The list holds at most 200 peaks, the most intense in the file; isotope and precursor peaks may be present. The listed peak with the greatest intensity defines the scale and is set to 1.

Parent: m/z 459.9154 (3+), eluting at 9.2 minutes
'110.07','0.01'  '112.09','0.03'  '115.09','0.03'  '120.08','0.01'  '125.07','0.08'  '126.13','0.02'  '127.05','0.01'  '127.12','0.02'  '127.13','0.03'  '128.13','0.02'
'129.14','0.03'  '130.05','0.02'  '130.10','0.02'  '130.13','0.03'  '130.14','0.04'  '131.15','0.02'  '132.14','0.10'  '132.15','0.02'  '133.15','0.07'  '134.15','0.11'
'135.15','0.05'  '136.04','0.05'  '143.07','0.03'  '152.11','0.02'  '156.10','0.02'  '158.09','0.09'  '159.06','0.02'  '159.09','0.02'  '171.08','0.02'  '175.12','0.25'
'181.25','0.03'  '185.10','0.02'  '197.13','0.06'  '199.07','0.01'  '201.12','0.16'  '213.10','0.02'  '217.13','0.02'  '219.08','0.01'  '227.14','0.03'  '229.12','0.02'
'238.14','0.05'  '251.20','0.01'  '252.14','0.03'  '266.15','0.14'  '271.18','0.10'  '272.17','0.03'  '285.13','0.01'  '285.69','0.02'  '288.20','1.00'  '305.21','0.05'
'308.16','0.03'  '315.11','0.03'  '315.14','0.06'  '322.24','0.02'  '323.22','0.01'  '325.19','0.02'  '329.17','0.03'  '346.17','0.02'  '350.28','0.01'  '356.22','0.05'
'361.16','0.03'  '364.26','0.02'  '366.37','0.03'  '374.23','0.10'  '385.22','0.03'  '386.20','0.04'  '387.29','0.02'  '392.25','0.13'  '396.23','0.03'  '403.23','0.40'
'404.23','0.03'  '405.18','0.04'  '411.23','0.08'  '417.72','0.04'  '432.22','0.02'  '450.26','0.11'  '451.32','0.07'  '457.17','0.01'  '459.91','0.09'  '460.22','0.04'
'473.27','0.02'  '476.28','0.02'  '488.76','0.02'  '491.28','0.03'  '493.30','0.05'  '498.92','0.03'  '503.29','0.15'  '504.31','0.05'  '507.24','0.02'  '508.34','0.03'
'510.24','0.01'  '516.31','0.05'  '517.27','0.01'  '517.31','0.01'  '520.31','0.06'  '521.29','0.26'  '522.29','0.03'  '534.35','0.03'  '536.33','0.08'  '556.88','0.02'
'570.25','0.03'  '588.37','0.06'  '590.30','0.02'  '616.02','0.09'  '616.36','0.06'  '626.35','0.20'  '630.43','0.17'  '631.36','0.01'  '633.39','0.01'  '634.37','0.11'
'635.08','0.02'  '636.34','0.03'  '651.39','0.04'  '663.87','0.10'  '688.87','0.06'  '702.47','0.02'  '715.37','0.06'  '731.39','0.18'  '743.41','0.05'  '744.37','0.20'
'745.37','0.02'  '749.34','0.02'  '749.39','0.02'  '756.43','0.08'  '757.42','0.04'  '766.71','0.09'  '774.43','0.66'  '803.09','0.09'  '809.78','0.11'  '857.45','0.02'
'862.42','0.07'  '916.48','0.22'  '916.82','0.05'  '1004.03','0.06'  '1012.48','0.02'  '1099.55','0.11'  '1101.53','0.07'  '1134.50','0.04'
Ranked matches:
1. [TMTpro]-SELD[Dehydrated]MLDIR - fairly high, 90%
Molecular formula: C53[13C]7H101N13[15N]2O19S
Precursor mass error: -3.7 ppm
Matched intensity: 44%
Backbone bonds with an ion: 8 of 8
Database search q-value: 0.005
From protein: Annexin A6 (ANXA6, P08133)
Location: 282-290
Taxon: Homo sapiens
Precursor neutral mass: 1376.724 Da
Assignments: 112.09 imm. R-NH3, 126.13 tag reporter, 127.12 tag reporter, 127.13 tag reporter, 128.13 tag reporter, 129.14 tag reporter, 130.13 tag reporter, 130.14 tag reporter, 131.15 tag reporter, 132.14 tag reporter, 132.15 tag reporter, 133.15 tag reporter, 134.15 tag reporter, 135.15 tag reporter, 158.09 y(1)-NH3, 159.09 y(1)-NH3 isotope, 175.12 y(1), 271.18 y(2)-NH3, 288.20 y(2), 305.21 intact tag, 364.26 a(1), 385.22 y(3)-H2O, 386.20 y(3)-NH3, 392.25 b(1), 403.23 y(3), 404.23 y(3) isotope, 457.17 int. D[Dehydrated]MLD, 459.91 parent³⁺, 493.30 a(2), 503.29 b(2)-H2O, 516.31 y(4), 521.29 b(2), 522.29 b(2) isotope, 634.37 b(3), 731.39 b(4), 744.37 y(6), 745.37 y(6) isotope, 857.45 y(7), 862.42 b(5)

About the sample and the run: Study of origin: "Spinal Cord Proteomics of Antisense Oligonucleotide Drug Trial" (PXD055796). The sample was taken from Homo sapiens. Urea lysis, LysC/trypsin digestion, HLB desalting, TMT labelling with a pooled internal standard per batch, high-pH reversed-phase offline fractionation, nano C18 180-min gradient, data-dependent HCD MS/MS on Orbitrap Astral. Digestion was done with trypsin. Spectra were acquired by HCD fragmentation; the instrument was Orbitrap Astral.